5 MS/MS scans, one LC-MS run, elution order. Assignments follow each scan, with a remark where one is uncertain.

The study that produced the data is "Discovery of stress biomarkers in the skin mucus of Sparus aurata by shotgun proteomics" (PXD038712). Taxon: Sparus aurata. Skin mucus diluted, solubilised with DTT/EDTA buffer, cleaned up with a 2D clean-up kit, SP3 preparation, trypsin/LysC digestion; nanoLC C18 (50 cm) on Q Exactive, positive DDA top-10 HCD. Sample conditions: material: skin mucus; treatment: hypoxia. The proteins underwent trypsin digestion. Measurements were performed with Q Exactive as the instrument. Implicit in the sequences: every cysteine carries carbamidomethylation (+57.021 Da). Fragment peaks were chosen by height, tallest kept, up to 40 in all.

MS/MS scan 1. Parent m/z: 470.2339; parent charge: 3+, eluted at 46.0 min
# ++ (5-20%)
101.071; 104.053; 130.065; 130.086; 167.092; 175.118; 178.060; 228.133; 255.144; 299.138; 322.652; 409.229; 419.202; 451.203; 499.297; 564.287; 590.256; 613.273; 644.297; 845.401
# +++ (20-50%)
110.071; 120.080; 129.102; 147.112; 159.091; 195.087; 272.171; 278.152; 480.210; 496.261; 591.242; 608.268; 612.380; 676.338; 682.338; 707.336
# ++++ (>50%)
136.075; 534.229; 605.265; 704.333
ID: NGGMNRGKLSDMK isolated at M+1 (more likely than not, 80%); alternatively none of these (less likely, 20%)
Neutral mass: 1407.680 Da (M+1 peak)
Peaks accounted for: 147.112 y1 +K, 278.152 y2 +M, 480.210 y4 +SD, 129.102 y1-H2O, 130.086 y1-NH3, 104.053 immonium M

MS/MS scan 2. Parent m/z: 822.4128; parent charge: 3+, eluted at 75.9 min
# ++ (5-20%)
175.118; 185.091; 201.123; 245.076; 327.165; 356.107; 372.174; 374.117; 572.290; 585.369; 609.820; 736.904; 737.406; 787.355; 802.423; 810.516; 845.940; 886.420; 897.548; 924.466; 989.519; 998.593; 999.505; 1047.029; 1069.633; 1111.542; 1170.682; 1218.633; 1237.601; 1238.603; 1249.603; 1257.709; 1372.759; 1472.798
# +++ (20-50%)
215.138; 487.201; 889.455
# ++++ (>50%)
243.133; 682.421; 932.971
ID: no confident match
Neutral mass: 2464.217 Da
Part of the spectrum fits: TSRPESEVIYSPDEKFEVGVAK (3+, m/z 823.08): 787.355 b7, 886.420 b8, 999.505 b9, 1218.633 y11, 1249.603 b11

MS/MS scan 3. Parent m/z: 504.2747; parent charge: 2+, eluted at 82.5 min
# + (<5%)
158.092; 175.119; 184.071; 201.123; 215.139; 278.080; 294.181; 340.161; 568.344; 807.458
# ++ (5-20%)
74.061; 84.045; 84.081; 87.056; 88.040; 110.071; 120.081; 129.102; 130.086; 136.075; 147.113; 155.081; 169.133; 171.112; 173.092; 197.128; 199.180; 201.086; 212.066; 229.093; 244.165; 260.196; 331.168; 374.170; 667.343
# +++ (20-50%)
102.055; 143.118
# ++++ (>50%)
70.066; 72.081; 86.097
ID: AEGFLTELK (about even, 60%); alternatively none of these (about even, 40%)
Neutral mass: 1006.535 Da
Peaks accounted for: 147.113 y1 +K, 260.196 y2 +L, 807.458 y7, 201.086 b2 +AE, 129.102 y1-H2O, 130.086 y1-NH3, 173.092 a2, 74.061 immonium T, 84.045 immonium E-H2O, 84.081 immonium K-NH3, 86.097 immonium L/I, 102.055 immonium E, 120.081 immonium F

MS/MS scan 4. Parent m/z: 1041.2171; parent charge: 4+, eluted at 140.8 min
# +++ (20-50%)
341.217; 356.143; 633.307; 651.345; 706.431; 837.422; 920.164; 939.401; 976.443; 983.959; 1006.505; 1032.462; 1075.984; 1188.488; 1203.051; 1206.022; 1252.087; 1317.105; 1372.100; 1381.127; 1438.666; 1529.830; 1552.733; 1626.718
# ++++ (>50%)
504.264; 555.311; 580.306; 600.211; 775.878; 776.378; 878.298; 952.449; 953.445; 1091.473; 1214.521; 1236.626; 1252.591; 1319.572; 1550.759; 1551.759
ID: no confident match
Neutral mass: 4160.839 Da

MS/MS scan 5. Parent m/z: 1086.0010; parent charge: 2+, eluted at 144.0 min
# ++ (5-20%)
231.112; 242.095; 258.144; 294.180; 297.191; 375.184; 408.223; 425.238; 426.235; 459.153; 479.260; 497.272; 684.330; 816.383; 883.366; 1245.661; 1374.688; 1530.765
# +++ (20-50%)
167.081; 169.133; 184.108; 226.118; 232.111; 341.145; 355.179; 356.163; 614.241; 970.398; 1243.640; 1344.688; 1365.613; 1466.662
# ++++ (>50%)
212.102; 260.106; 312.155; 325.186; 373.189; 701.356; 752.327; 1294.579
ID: no peptide assigned
Neutral mass: 2169.987 Da